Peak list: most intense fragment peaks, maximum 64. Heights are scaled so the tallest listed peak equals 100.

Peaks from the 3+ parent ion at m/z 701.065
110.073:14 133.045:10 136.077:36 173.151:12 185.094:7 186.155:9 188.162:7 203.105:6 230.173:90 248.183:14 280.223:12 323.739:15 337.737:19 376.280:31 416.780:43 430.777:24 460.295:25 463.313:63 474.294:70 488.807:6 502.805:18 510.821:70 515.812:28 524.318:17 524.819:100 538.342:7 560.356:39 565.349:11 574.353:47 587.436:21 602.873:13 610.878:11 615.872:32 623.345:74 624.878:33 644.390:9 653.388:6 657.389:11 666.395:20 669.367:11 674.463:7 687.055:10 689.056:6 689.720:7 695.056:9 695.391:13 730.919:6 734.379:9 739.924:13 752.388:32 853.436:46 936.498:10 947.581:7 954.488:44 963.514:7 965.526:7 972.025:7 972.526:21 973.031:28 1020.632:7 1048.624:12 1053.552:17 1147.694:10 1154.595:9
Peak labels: 376.280 (y1 +K(tmt)) | 463.313 (y2 +S) | 623.345 (y3 +C(cam)) | 752.388 (y4 +E) | 853.436 (y5 +T) | 954.488 (y6 +T) | 1053.552 (y7 +V) | 1154.595 (y8 +T) | 587.436 (b1 +(tmt)-K(tmt)) | 674.463 (b2 +S) | 337.737 (b2^2) | 430.777 (b3^2 +W) | 947.581 (b4 +S) | 474.294 (b4^2) | 1048.624 (b5 +T) | 524.819 (b5^2) | 1147.694 (b6 +V) | 574.353 (b6^2) | 624.878 (b7^2 +T) | 739.924 (b9^2 +TE) | 734.379 (y4-18) | 515.812 (b5-18^2) | 565.349 (b6-18^2) | 615.872 (b7-18^2) | 666.395 (b8-18^2) | 730.919 (b9-18^2) | 1020.632 (a5) | 695.056 (parent-18^3) | 695.391 (parent-17^3) | 185.094 (int. TT-18) | 203.105 (int. TT) | 133.045 (imm C(cam)) | 230.173 (whole tag)
Candidate: (tmt)-K(tmt)SWSTVTTEC(cam)SK(tmt) (0.99)
PTMs: a TMT 6/10/11-plex tag on the N-terminus, a TMT 6/10/11-plex tag on K1, carbamidomethylation on C10 and a TMT 6/10/11-plex tag on K12
Elemental formula: C83[13C]12H156N19[15N]3O28S
Matched intensity: 65%

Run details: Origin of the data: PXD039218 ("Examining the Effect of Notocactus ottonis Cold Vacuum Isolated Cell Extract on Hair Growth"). The sample: organism: Mus musculus; material: skin; treatment: vehicle (propylene glycol, ethanol, water); time: 1 week; fraction: 4. The peptides result from digestion with trypsin. Spectra were recorded on Q Exactive using HCD fragmentation.